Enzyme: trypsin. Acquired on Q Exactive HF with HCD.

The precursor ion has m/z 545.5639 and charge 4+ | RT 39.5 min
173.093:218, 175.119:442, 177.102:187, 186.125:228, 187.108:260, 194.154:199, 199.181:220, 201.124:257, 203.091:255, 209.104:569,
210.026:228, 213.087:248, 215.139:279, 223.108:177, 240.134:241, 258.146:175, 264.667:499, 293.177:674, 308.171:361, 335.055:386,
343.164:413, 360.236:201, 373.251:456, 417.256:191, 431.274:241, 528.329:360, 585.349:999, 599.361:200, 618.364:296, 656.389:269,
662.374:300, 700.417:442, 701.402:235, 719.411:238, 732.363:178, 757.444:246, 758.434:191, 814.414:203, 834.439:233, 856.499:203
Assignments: {"y1": 175.119, "y3": 360.236, "y4": 431.274, "y5": 528.329, "y5^2": 264.667, "y6": 599.361, "y7": 700.417, "y9": 856.499, "b2": 209.104, "b3": 308.171, "b12^2": 662.374, "internal APA": 240.134, "internal GVT": 258.146}
Sequence: AHVTK[Carbamidomethyl]PVVSYIAGVTAPAGKR
Match confidence: very low, 35%
Alternatives: something unlisted - moderate, 65%
Precursor neutral mass: 2178.226 Da